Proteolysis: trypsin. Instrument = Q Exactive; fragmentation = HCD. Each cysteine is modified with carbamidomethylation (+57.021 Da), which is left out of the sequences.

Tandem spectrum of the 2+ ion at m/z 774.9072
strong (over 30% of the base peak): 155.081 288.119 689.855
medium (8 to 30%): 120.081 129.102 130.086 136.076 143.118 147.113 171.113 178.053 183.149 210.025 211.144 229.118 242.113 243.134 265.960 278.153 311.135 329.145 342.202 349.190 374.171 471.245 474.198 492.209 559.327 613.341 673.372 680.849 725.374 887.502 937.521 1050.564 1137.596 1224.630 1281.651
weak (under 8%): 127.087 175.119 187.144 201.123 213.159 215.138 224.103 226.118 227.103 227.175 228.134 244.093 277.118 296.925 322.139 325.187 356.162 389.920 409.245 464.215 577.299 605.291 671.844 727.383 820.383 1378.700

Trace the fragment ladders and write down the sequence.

The precursor ion at m/z 774.9072 carries charge 2+, so its neutral mass is 1547.800 Da.

y ions read from the C-terminal end; the starting point is water plus a proton (19.018):
y1 147.113: +128.095 = K
y2 278.153: +131.040 = M
y3 349.190: +71.037 = A
y5 559.327: +210.137 = possibly L/I + P
y6 673.372: +114.045 = N
y8 887.502: +214.130 = possibly L/I + T
y9 1050.564: +163.062 = Y
y10 1137.596: +87.032 = S
y11 1224.630: +87.034 = S
y12 1281.651: +57.021 = G
y13 1378.700: +97.049 = P
Taking the last y ion from MH+ leaves 170.11 = possibly A + V, or G + L/I

b series, N-terminal residue first, counted from a proton (1.007):
b2 171.113: +170.106 = possibly A + V, or G + L/I
b4 325.187: +154.074 = possibly G + P

So far the sequence reads (170.106 Da)PGSSY(214.130 Da)N(210.137 Da)AMK, with masses in place of the unread parts.

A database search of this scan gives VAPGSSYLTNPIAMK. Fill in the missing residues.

VA accounts for the 170.106 gap (calc. 170.106).
LT accounts for the 214.130 gap (calc. 214.132).
PI accounts for the 210.137 gap (calc. 210.137).
Whole peptide: calculated 1547.802 Da, measured 1547.800.

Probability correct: 0.99
Peak assignments: 127.087 [int. PG-CO]; 129.102 [y1-H2O]; 130.086 [y1-NH3]; 136.076 [Imm-Y]; 143.118 [a2]; 147.113 [y1]; 155.081 [int. PG]; 171.113 [b2]; 183.149 [int. PI-CO]; 187.144 [int. LT-CO]; 211.144 [int. PI]; 215.138 [int. LT]; 224.103 [int. PGS-H2O]; 226.118 [int. APG]; 242.113 [int. PGS]; 278.153 [y2]; 325.187 [b4]; 329.145 [int. PGSS]; 349.190 [y3]; 492.209 [int. PGSSY]; 559.327 [y5]; 605.291 [int. PGSSYL]; 673.372 [y6]; 680.849 [y13-H2O²⁺]; 689.855 [y13²⁺]; 725.374 [y14²⁺]; 887.502 [y8]; 1050.564 [y9]; 1137.596 [y10]; 1224.630 [y11]; 1281.651 [y12]; 1378.700 [y13]